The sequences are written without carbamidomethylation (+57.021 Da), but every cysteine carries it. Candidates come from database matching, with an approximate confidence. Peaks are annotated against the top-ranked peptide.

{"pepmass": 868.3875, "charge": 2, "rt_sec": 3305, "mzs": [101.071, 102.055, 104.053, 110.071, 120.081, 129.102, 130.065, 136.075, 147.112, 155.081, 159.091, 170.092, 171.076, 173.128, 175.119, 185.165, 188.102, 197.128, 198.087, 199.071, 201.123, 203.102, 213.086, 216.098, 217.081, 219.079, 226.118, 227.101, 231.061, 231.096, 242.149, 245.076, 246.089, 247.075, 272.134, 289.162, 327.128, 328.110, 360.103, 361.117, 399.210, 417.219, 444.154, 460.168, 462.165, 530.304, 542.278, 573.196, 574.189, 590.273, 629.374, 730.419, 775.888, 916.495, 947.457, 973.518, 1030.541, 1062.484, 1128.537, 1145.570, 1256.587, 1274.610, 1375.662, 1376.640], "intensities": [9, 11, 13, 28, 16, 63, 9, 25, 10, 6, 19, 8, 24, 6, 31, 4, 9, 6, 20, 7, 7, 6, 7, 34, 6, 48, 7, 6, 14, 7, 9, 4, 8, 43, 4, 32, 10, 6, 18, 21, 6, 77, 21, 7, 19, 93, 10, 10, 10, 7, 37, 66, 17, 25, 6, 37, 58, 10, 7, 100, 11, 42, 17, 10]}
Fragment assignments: 175.119 (y(1) +R), 289.162 (y(2) +N), 417.219 (y(3) +Q), 530.304 (y(4) +I), 629.374 (y(5) +V), 730.419 (y(6) +T), 916.495 (y(7) +W), 973.518 (y(8) +G), 1030.541 (y(9) +G), 1145.570 (y(10) +N[+0.9840]), 1274.610 (y(11) +E), 1375.662 (y(12) +T), 247.075 (b(2) +DM), 361.117 (b(3) +N), 462.165 (b(4) +T), 272.134 (y(2)-NH3), 399.210 (y(3)-H2O), 1128.537 (y(10)-NH3), 444.154 (b(4)-H2O), 573.196 (b(5)-H2O), 219.079 (a(2)), 173.128 (internal-TV-CO), 188.102 (internal-NT-CO), 198.087 (internal-NT-H2O), 201.123 (internal-TV), 203.102 (internal-TE-CO), 213.086 (internal-TE-H2O), 216.098 (internal-NT), 217.081 (internal-EN[+0.9840]-CO), 231.096 (internal-TE), 242.149 (internal-IQ), 245.076 (internal-EN[+0.9840]), 246.089 (internal-MN), 460.168 (internal-NTEN[+0.9840]), 101.071 (imm. Q), 102.055 (imm. E), 104.053 (imm. M), 159.091 (imm. W)
Proposed sequence: DMNTEN[+0.9840]GGWTVIQNR (prob. 0.99)
Elemental formula: C71H110N22O27S
Theoretical neutral mass: 1734.7631 Da
Mass error: -1.6 ppm
Bonds covered: 13 of 14
Neutral mass: 1734.760 Da
Order not shown by the fragments: D1-M2

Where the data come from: The sample was taken from Homo sapiens. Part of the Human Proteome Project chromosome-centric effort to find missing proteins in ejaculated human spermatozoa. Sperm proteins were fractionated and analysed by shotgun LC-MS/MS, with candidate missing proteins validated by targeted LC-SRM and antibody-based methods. Sample details: material: ejaculated spermatozoa. Spectra were acquired by HCD fragmentation.